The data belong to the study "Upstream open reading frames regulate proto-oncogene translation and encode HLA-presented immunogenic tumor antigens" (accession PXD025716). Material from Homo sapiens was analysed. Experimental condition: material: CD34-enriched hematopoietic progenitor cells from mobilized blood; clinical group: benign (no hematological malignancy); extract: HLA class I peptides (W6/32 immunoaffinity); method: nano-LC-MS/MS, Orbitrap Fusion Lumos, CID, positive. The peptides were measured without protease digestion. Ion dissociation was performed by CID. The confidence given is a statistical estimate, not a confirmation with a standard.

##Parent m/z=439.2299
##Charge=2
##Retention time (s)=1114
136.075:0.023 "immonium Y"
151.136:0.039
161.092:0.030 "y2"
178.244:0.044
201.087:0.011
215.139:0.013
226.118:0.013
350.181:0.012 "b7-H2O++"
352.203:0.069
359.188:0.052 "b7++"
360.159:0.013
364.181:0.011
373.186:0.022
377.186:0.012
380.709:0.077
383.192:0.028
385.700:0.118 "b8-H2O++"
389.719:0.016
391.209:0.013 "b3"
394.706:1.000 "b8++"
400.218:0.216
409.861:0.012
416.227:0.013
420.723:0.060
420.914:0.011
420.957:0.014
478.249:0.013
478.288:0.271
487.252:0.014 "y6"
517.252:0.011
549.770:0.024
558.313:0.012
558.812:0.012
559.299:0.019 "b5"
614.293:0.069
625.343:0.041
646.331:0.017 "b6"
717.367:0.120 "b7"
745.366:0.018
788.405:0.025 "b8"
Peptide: YRAPASAAA, probability 0.95
Mods: none
Molecular formula: C38H60N12O12
Theoretical neutral mass: 876.4454 Da